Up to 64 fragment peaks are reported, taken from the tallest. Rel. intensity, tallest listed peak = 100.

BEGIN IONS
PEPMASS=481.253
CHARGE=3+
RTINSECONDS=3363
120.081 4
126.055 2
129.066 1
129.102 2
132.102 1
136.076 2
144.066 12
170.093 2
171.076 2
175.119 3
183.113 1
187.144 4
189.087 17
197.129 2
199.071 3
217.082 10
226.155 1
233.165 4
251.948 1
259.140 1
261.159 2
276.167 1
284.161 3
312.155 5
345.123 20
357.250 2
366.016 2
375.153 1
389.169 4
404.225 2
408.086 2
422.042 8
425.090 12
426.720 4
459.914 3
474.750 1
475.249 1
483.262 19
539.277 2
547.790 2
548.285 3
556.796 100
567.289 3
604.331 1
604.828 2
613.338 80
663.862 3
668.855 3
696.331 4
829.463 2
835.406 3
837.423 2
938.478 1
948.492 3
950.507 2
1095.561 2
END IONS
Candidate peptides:
* DTIFLREYQTR (confident, 99%)
PTMs: none
Elemental formula: C64H100N18O20
Calculated monoisotopic mass: 1440.7361 Da
Explained intensity: 74%
Bond coverage: 10 of 10
What each peak is: 120.081 imm F, 136.076 imm Y, 175.119 y1, 189.087 a2, 199.071 b2-H2O, 217.082 b2, 233.165 internal IF-CO, 259.140 y2-NH3, 261.159 internal IF, 276.167 y2, 312.155 b3-H2O, 404.225 y3, 426.720 y6^2, 474.750 y7-NH3^2, 475.249 precursor-H2O^3, 483.262 y7^2, 547.790 y8-H2O^2, 548.285 y8-NH3^2, 556.796 y8^2, 567.289 y4, 604.331 y9-H2O^2, 604.828 y9-NH3^2, 613.338 y9^2, 663.862 y10^2, 696.331 y5, 835.406 y6-NH3, 948.492 y7-NH3, 1095.561 y8-NH3

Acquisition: Sample source (organism): Homo sapiens. Conditions of this sample: extract: HLA-I bound peptides (immunoprecipitation). Digestion protocol: none (no protease). Recorded with HCD fragmentation (instrument: Orbitrap Fusion Lumos).